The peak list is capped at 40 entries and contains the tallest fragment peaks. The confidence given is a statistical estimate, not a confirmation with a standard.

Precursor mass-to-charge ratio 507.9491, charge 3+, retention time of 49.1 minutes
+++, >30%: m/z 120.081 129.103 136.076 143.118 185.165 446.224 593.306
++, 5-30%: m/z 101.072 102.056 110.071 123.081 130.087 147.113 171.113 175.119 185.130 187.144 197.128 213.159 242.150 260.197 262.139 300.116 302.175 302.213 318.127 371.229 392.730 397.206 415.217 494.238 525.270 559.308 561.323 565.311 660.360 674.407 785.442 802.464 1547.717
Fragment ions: imm(E) 102.056, imm(H) 110.071, y1-H2O 129.103, y1-NH3 130.087, a2 143.118, y1 147.113, b2 171.113, y2 262.139, int(VGLT) 371.229, y4 446.224, b5 494.238, y5 559.308, a6 565.311, b6 593.306, y6 660.360
Top hit: LGHGEVVGLTLPSDK - secure, 99%
Modified residues: none | Monoisotopic mass: 1520.8199 Da | Precursor mass error: +3.7 ppm | Source protein: Peptide-methionine (S)-S-oxide reductase (PTTT1_LOCUS17249, A0A8J9TJI1) | Neutral mass: 1520.825 Da

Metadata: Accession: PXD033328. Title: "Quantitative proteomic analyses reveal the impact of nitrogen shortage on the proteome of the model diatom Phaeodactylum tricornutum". Sample organism: Phaeodactylum tricornutum. Conditions of this sample: strain: Pt1 CCMP2561; material: cells; time: 7 days. The digest was prepared with trypsin. Setup: Q Exactive HF, HCD.